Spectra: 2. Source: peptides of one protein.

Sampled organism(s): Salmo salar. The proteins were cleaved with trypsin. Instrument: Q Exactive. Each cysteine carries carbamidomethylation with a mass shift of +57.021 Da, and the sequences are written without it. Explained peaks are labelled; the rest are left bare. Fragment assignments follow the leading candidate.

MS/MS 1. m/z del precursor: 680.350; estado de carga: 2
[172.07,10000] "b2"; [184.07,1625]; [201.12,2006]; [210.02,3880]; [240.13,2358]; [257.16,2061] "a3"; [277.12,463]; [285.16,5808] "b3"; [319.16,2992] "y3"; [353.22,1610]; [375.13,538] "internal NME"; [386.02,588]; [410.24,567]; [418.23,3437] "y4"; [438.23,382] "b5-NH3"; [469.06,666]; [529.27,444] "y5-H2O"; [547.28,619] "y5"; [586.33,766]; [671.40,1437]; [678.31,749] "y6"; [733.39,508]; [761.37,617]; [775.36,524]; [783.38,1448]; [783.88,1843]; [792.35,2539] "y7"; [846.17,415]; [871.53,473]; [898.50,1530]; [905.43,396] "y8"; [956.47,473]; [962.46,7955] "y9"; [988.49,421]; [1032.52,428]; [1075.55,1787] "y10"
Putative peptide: GNLLGLNMEVGDK
Match confidence: 0.99

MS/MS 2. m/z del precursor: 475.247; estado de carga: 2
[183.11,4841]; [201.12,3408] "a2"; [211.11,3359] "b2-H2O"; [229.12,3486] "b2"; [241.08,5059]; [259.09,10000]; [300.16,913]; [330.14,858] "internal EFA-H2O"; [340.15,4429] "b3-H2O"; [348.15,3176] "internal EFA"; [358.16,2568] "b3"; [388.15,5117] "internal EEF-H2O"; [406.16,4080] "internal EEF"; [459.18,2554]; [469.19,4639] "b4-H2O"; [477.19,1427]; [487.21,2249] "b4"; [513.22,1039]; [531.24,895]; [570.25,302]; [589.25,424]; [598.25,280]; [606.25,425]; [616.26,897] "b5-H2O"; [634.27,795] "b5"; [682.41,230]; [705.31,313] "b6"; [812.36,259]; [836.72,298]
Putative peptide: EVEEFALL
Match confidence: 0.98

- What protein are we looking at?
  ferroxidase (cp, A0A1S3KL83).

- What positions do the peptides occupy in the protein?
  EVEEFALL (967-974), GNLLGLNMEVGDK (1022-1034).

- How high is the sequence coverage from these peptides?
  They account for 21 of the protein's 1122 residues (2%).